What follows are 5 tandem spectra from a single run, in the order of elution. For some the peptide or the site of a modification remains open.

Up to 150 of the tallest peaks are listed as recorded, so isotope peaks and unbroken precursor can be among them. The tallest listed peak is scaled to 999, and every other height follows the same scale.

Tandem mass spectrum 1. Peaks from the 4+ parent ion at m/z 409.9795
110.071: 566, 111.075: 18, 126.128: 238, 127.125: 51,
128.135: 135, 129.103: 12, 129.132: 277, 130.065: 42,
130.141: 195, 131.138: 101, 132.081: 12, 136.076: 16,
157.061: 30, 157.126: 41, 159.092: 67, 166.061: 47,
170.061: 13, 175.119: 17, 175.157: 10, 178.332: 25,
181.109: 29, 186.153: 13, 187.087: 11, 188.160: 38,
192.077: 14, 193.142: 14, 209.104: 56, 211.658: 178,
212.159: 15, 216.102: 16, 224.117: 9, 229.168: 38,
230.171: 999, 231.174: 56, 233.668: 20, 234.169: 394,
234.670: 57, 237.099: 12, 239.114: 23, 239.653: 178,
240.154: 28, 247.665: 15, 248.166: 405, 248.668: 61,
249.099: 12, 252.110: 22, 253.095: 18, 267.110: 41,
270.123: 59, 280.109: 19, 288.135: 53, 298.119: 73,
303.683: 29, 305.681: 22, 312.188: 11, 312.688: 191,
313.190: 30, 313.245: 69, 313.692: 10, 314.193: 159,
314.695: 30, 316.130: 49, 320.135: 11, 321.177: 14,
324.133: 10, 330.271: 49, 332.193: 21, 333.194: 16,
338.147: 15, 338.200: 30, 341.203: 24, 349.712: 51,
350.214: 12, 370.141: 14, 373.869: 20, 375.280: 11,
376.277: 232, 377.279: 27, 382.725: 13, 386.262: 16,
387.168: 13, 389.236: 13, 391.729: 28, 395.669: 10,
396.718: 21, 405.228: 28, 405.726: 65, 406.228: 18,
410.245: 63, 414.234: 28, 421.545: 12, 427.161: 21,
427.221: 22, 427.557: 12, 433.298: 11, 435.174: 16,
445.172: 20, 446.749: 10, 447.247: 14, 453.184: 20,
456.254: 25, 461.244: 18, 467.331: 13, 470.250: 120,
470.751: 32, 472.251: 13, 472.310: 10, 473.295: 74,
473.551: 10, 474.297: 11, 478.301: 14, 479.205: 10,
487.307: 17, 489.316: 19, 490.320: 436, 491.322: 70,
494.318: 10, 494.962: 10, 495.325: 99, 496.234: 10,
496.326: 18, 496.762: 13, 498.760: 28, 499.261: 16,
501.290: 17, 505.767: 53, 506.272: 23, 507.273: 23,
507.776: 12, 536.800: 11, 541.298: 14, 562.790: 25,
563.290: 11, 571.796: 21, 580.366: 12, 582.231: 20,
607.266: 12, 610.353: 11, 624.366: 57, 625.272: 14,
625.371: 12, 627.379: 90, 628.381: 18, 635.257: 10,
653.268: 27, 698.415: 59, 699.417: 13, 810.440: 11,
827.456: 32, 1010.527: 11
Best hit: (tmt)-KHEWEAHNK(tmt), leaning, 75% / K(tmt)HEWEAHNK(tmt), doubtful, 20%
Interpreted peaks under the best match: 110.071 is imm H | 111.075 is imm H M+1 | 126.128 is reporter ion | 127.125 is reporter ion | 128.135 is reporter ion | 129.132 is reporter ion | 130.141 is reporter ion | 131.138 is reporter ion | 159.092 is imm W | 181.109 is internal-AH-CO | 209.104 is internal-AH | 230.171 is tag ion | 231.174 is tag ion M+1 | 239.114 is internal-HE-CO | 239.653 is b2-NH3++ | 240.154 is b2-NH3++ M+1 | 248.166 is b2++ | 248.668 is b2++ M+1 | 249.099 is internal-HE-H2O | 252.110 is internal-HN | 267.110 is internal-HE | 288.135 is internal-EW-CO | 298.119 is internal-EW-H2O | 303.683 is b3-H2O++ | 305.681 is y3-NH3++ | 312.688 is b3++ | 313.190 is b3++ M+1 | 313.692 is b3++ M+2 | 314.193 is y3++ | 314.695 is y3++ M+1 | 316.130 is internal-EW | 320.135 is internal-EAH-H2O | 330.271 is a1 | 338.147 is internal-EAH | 349.712 is y4++ | 350.214 is y4++ M+1 | 376.277 is y1 | 377.279 is y1 M+1 | 387.168 is internal-WEA | 396.718 is b4-H2O++ | 405.228 is y5-H2O++ | 405.726 is b4++ | 406.228 is b4++ M+1 | 414.234 is y5++ | 427.161 is internal-EWE-H2O | 427.221 is y8+++ | 427.557 is y8+++ M+1 | 445.172 is internal-EWE | 461.244 is b5-H2O++ | 467.331 is a2 | 470.250 is b5++ | 470.751 is b5++ M+1 | 472.310 is y2-H2O | 473.295 is y2-NH3 | 474.297 is y2-NH3 M+1 | 478.301 is b2-NH3 | 490.320 is y2 | 491.322 is y2 M+1 | 495.325 is b2 | 496.326 is b2 M+1 | 496.762 is b6-H2O++ | 498.760 is y6-NH3++ | 499.261 is y6-NH3++ M+1 | 505.767 is b6++ | 506.272 is b6++ M+1 | 507.273 is y6++ | 507.776 is y6++ M+1 | 562.790 is y7-H2O++ | 563.290 is y7-H2O++ M+1 | 571.796 is y7++ | 582.231 is internal-HEWE | 610.353 is y3-NH3 | 624.366 is b3 | 625.371 is b3 M+1 | 627.379 is y3 | 628.381 is y3 M+1 | 698.415 is y4 | 699.417 is y4 M+1 | 810.440 is b4 | 827.456 is y5 | 1010.527 is b6

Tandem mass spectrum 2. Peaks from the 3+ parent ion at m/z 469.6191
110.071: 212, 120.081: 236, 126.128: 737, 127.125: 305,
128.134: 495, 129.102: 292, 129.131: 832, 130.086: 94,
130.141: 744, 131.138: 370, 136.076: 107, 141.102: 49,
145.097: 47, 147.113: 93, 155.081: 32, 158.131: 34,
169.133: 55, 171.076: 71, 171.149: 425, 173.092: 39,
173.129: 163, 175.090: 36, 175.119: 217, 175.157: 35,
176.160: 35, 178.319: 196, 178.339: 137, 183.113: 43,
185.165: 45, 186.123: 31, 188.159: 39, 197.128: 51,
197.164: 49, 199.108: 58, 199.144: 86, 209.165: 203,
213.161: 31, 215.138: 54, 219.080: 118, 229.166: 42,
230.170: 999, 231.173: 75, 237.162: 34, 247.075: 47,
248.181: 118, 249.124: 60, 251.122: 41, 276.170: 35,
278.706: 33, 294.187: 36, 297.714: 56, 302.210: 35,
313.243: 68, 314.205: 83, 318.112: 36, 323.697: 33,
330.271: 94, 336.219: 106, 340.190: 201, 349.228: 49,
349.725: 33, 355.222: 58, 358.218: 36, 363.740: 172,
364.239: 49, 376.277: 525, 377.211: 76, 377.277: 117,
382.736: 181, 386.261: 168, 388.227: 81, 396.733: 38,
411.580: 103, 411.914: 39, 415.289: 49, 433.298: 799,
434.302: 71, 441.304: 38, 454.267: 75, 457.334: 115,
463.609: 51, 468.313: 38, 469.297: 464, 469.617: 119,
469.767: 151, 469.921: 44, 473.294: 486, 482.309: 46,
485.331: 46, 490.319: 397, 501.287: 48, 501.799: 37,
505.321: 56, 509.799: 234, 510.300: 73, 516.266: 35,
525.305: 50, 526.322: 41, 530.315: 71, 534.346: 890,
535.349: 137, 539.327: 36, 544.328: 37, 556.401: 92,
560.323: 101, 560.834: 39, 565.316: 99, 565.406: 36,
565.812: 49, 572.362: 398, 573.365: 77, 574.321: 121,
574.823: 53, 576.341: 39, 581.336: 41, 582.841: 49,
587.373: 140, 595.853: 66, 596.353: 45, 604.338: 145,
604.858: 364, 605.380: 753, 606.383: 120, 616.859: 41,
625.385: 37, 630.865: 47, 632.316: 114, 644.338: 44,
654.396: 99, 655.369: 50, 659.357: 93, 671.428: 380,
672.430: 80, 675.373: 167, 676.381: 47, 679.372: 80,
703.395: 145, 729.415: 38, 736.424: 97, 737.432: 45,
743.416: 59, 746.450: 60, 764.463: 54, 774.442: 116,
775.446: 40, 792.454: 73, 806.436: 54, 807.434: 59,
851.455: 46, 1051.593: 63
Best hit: VVK(tmt)DMATGK(tmt), confident, 99%
Interpreted peaks: 126.128 is reporter ion | 127.125 is reporter ion | 128.134 is reporter ion | 129.131 is reporter ion | 130.141 is reporter ion | 131.138 is reporter ion | 171.149 is a2 | 199.144 is b2 | 230.170 is tag ion | 231.173 is tag ion M+1 | 278.706 is b3++ | 294.187 is y4-H2O++ | 318.112 is internal-DMA | 336.219 is b4++ | 376.277 is y1 | 377.277 is y1 M+1 | 415.289 is y2-H2O | 433.298 is y2 | 434.302 is y2 M+1 | 469.617 is p+++ | 534.346 is y3 | 535.349 is y3 M+1 | 556.401 is b3 | 572.362 is internal-VK(tmt)D | 573.365 is internal-VK(tmt)D M+1 | 587.373 is y4-H2O | 595.853 is y7-H2O++ | 596.353 is y7-H2O++ M+1 | 604.338 is internal-K(tmt)DM | 604.858 is y7++ | 605.380 is y4 | 606.383 is y4 M+1 | 654.396 is y8++ | 671.428 is b4 | 672.430 is b4 M+1 | 675.373 is internal-K(tmt)DMA | 676.381 is internal-K(tmt)DMA M+1 | 736.424 is y5 | 737.432 is y5 M+1 | 851.455 is y6

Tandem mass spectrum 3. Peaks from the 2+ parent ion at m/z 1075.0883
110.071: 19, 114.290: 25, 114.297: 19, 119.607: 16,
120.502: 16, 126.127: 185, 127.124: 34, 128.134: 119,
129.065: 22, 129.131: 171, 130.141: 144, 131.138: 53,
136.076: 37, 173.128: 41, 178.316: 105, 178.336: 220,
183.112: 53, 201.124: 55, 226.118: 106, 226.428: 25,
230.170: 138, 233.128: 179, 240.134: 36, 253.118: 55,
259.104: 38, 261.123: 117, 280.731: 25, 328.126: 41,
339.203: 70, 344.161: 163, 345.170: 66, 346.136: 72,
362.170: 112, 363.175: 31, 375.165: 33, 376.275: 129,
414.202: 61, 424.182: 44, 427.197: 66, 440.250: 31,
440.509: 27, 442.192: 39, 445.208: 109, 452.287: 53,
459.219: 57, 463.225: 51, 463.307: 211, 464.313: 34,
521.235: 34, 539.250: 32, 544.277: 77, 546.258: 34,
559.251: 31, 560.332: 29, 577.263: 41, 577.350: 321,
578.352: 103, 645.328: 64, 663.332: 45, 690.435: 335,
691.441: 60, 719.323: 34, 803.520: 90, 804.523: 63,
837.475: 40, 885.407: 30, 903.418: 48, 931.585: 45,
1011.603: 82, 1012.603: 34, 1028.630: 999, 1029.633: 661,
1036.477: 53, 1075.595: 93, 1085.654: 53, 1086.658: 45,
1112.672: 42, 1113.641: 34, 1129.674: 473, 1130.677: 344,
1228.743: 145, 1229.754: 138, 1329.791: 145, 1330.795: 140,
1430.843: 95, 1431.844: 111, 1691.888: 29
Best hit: LSGSNPYTTVTPQIINSK(tmt), confident, 99%
Interpreted peaks: 126.127 is reporter ion | 127.124 is reporter ion | 128.134 is reporter ion | 129.131 is reporter ion | 130.141 is reporter ion | 131.138 is reporter ion | 136.076 is imm Y | 173.128 is a2 | 183.112 is b2-H2O | 201.124 is b2 | 226.118 is internal-PQ | 230.170 is tag ion | 233.128 is internal-PY-CO | 240.134 is b3-H2O | 259.104 is internal-GSN | 261.123 is internal-PY | 339.203 is internal-PQI | 344.161 is internal-PYT-H2O | 346.136 is internal-SGSN | 362.170 is internal-PYT | 363.175 is internal-PYT M+1 | 375.165 is internal-NPY | 376.275 is y1 | 440.250 is internal-TPQI | 442.192 is b5-NH3 | 452.287 is internal-PQII | 459.219 is b5 | 463.307 is y2 | 464.313 is y2 M+1 | 539.250 is b6-NH3 | 577.350 is y3 | 578.352 is y3 M+1 | 663.332 is internal-PYTTVT | 690.435 is y4 | 691.441 is y4 M+1 | 803.520 is y5 | 804.523 is y5 M+1 | 837.475 is y13-NH3++ | 903.418 is b9-H2O | 931.585 is y6 | 1011.603 is y7-NH3 | 1012.603 is y7-NH3 M+1 | 1028.630 is y7 | 1029.633 is y7 M+1 | 1129.674 is y8 | 1130.677 is y8 M+1 | 1228.743 is y9 | 1229.754 is y9 M+1 | 1329.791 is y10 | 1330.795 is y10 M+1 | 1430.843 is y11 | 1431.844 is y11 M+1

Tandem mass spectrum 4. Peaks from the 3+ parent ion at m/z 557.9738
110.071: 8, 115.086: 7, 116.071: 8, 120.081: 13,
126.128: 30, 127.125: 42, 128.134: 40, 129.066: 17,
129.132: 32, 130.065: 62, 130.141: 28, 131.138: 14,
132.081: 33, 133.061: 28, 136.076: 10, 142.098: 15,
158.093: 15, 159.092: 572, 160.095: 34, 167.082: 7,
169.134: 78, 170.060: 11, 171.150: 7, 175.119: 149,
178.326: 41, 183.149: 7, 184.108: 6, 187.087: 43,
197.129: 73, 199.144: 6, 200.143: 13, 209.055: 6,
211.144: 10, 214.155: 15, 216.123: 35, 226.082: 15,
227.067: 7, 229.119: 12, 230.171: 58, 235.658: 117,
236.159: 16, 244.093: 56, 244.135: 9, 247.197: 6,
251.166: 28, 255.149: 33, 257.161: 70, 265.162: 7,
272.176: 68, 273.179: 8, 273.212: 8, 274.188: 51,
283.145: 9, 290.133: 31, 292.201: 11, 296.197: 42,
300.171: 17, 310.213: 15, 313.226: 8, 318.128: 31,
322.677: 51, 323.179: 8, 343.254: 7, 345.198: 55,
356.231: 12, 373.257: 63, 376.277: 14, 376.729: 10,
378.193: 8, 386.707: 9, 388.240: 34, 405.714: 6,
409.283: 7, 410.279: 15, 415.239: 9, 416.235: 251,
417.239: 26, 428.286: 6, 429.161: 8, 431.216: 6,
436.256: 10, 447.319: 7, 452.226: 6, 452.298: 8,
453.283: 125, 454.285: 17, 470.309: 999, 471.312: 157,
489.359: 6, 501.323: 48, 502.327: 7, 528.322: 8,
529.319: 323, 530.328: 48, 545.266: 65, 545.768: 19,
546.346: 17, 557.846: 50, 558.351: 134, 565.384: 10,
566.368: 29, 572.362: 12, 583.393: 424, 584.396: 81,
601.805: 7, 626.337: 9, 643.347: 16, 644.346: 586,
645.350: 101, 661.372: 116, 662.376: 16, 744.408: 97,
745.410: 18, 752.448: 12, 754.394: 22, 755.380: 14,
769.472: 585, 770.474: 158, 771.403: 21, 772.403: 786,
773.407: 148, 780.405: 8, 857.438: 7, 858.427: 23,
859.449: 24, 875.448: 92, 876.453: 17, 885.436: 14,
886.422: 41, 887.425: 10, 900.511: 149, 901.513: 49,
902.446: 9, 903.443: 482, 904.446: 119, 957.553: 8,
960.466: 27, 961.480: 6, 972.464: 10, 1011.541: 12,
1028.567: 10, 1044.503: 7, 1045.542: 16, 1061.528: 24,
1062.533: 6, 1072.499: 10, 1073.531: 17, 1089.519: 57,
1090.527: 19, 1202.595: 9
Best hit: (tmt)-DAIDQMWLPVVR, confident, 99%
Interpreted peaks: 126.128 is reporter ion | 127.125 is reporter ion | 128.134 is reporter ion | 129.132 is reporter ion | 130.141 is reporter ion | 131.138 is reporter ion | 158.093 is y1-NH3 | 159.092 is imm W | 160.095 is imm W M+1 | 169.134 is internal-PV-CO | 171.150 is internal-VV-CO | 175.119 is y1 | 183.149 is internal-LP-CO | 197.129 is internal-PV | 199.144 is internal-VV | 211.144 is internal-LP | 229.119 is internal-ID | 230.171 is tag ion | 235.658 is y4++ | 236.159 is y4++ M+1 | 244.093 is internal-DQ | 257.161 is y2-NH3 | 272.176 is internal-WL-CO | 273.179 is internal-WL-CO M+1 | 274.188 is y2 | 290.133 is internal-MW-CO | 292.201 is y5++ | 296.197 is internal-PVV | 300.171 is internal-WL | 310.213 is internal-LPV | 318.128 is internal-MW | 345.198 is b1 | 356.231 is y3-NH3 | 373.257 is y3 | 376.729 is y6-NH3++ | 388.240 is a2 | 409.283 is internal-LPVV | 416.235 is b2 | 417.239 is b2 M+1 | 452.298 is y4-H2O | 453.283 is y4-NH3 | 454.285 is y4-NH3 M+1 | 470.309 is y4 | 471.312 is y4 M+1 | 501.323 is a3 | 502.327 is a3 M+1 | 529.319 is b3 | 566.368 is y5-NH3 | 583.393 is y5 | 584.396 is y5 M+1 | 626.337 is b4-H2O | 644.346 is b4 | 645.350 is b4 M+1 | 744.408 is a5 | 745.410 is a5 M+1 | 752.448 is y6-NH3 | 754.394 is b5-H2O | 755.380 is b5-NH3 | 769.472 is y6 | 770.474 is y6 M+1 | 772.403 is b5 | 773.407 is b5 M+1 | 875.448 is a6 | 876.453 is a6 M+1 | 885.436 is b6-H2O | 886.422 is b6-NH3 | 887.425 is b6-NH3 M+1 | 900.511 is y7 | 901.513 is y7 M+1 | 903.443 is b6 | 904.446 is b6 M+1 | 1011.541 is y8-NH3 | 1028.567 is y8 | 1061.528 is a7 | 1062.533 is a7 M+1 | 1072.499 is b7-NH3 | 1089.519 is b7 | 1090.527 is b7 M+1

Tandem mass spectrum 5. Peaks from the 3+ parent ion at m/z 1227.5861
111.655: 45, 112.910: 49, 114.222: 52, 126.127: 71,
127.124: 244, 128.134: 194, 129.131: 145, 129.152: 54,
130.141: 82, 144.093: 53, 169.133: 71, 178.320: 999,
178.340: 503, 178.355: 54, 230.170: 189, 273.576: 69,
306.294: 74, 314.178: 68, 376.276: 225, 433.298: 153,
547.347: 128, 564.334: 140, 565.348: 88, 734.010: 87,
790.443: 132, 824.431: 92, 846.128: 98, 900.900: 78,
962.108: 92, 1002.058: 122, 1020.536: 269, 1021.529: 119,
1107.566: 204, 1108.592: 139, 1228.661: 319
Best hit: (tmt)-VFAWGM(ox)GTNYQLGTGQDEDAWSPVEMMGK(tmt) selected as M+1, fairly confident, 85% / none of these, doubtful, 15%
Interpreted peaks: 126.127 is reporter ion | 127.124 is reporter ion | 128.134 is reporter ion | 129.131 is reporter ion | 130.141 is reporter ion | 230.170 is tag ion | 376.276 is y1 | 433.298 is y2 | 547.347 is b3 | 564.334 is y3 | 790.443 is b5 | 824.431 is y5 | 1020.536 is y7 | 1107.566 is y8

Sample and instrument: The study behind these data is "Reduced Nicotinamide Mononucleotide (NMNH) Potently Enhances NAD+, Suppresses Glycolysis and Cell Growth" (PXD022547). The sample derives from Homo sapiens. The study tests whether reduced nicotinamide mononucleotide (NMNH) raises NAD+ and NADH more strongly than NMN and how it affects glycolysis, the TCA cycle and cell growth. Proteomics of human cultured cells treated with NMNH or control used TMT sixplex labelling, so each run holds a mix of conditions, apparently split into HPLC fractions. The proteins were cleaved with trypsin. Instrument = Orbitrap Fusion Lumos; fragmentation = HCD.